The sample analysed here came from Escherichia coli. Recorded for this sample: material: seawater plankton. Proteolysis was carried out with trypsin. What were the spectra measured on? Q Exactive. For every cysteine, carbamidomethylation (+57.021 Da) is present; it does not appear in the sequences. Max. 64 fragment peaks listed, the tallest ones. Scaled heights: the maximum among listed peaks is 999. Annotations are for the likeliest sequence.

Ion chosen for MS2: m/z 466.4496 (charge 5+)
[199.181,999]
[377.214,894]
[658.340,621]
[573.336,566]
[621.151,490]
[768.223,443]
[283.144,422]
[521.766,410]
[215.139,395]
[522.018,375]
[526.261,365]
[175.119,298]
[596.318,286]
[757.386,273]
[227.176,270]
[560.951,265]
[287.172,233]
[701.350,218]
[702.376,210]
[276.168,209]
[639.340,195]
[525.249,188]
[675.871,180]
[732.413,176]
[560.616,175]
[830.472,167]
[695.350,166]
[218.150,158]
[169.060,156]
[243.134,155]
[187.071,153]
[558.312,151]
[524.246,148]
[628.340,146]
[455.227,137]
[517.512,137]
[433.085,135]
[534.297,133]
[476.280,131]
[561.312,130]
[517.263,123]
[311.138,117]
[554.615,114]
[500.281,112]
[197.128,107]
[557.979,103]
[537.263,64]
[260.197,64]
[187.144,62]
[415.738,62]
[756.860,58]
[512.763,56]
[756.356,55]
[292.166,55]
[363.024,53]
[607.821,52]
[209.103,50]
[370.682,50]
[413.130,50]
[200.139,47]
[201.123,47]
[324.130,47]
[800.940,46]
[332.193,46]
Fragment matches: 199.181 [a2]; 377.214 [y3]; 658.340 [y17^3]; 573.336 [y5]; 215.139 [internal-LT]; 175.119 [y1]; 596.318 [y15^3]; 227.176 [b2]; 287.172 [y5^2]; 701.350 [y18^3]; 702.376 [y6]; 276.168 [y2]; 639.340 [y16^3]; 675.871 [y11^2]; 732.413 [y12^2]; 830.472 [y7]; 169.060 [internal-EG-H2O]; 243.134 [internal-LE]; 187.071 [internal-EG]; 558.312 [y14^3 isotope]; 534.297 [y13^3]; 476.280 [y4]; 561.312 [y9^2]; 197.128 [internal-PV]; 557.979 [y14^3]; 187.144 [internal-LT-CO]; 415.738 [y7^2]; 292.166 [internal-YK]; 209.103 [internal-AH]; 201.123 [internal-VT]; 324.130 [internal-DAH]; 800.940 [y13^2]
Putative IDs:
#1 LLEGEDAHLTQYKKEPVTTR [0.99]
Modified residues: none
Calculated monoisotopic mass: 2327.2121 Da
Precursor error: -0.2 ppm
Bonds covered: 16 of 19
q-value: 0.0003
Species: Homo sapiens
Observed mass: 2327.212 Da